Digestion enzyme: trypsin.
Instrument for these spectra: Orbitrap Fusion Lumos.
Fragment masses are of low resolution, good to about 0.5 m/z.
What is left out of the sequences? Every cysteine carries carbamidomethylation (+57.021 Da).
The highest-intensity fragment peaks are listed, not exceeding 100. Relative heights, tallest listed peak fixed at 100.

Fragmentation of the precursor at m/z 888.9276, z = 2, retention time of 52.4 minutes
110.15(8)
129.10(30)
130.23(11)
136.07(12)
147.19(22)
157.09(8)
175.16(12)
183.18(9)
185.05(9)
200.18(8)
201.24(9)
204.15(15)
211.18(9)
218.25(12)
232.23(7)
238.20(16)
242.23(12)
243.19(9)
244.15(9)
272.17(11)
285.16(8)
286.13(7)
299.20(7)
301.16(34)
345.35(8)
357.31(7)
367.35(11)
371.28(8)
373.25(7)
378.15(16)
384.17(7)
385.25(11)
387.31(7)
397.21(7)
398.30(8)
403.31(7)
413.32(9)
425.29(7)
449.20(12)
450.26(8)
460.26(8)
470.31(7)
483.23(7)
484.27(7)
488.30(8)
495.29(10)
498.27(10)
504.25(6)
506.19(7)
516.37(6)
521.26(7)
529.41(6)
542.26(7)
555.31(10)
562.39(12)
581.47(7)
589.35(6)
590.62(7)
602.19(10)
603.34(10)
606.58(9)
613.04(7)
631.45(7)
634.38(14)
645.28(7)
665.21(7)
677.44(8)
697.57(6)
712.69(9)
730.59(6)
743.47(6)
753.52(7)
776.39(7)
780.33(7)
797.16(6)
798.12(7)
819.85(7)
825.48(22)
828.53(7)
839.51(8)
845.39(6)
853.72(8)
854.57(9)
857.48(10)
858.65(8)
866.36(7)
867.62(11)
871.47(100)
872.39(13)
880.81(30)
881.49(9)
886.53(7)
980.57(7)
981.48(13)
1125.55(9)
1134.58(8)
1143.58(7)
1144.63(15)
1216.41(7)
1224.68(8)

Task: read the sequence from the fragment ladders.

The precursor is at m/z 888.9276, its charge is 2+, and its neutral mass is 1775.841 Da.

For the y series, read from the C-terminus and start from water plus a proton (19.018):
y1 147.19: +128.17 = K/Q
y2 218.25: +71.06 = A
y3 378.15: +159.90 = C(+57.02)
y4 449.20: +71.05 = A
y5 562.39: +113.19 = L/I
y6 677.44: +115.05 = D
y? 980.57: +303.13 = tentatively F + R, or M(+15.99) + R, order unknown
y? 1143.58: +163.01 = Y
End of the y ladder to MH+: 633.27 = an unassigned stretch

Here is the b series, read from the N-terminus and starting from a proton (1.007):
b2 244.15: +243.14 = tentatively D + K/Q, or E + N, or G + W, or R + S, order unknown
b3 301.16: +57.01 = G
b5 521.26: +220.10 = tentatively G + Y, order unknown
b6 634.38: +113.12 = L/I

Together the steps give <243.14>G<220.10>LY<303.13>DLACA(K/Q), with each open stretch written as its mass. Read L as L or I.

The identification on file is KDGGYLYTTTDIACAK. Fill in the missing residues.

KD accounts for the 243.14 gap (calc. 243.122).
GY accounts for the 220.10 gap (calc. 220.085).
TTT accounts for the 303.13 gap (calc. 303.143).
The peptide's calculated mass is 1775.840 Da.

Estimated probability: 0.99
Peak labels: y1 147.19; y2 218.25; y3 378.15; y4 449.20; y5 562.39; y6 677.44; y9 980.57; y10 1143.58; b2 244.15; b3 301.16; b5 521.26; b6 634.38; y1-H2O 129.10; y2-H2O 200.18; y2-NH3 201.24; y10-H2O 1125.55; b5-NH3 504.25; b8-NH3 881.49; b9-H2O 981.48; Imm-Y 136.07